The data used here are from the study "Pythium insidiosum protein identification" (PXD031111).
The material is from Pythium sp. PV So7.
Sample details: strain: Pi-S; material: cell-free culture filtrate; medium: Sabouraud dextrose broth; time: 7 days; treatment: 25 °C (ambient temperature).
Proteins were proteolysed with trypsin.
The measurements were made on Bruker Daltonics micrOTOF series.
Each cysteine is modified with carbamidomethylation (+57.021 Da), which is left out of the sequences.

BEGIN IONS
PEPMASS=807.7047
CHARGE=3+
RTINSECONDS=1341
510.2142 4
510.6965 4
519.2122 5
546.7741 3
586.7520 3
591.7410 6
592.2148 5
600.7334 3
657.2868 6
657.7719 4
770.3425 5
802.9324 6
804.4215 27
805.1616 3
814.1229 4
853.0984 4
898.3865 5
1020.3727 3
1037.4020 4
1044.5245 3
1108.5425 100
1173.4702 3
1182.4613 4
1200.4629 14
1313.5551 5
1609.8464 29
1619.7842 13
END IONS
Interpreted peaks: y6+ 770.3425; y9+ 1108.5425; b10+ 1037.4020; b11+ 1200.4629; b12+ 1313.5551; b10-NH3+ 1020.3727; b11-H2O+ 1182.4613
Peptide call: ACLM[+15.9949]EGASNSYIPLQFM[+15.9949]NSQK - uncertain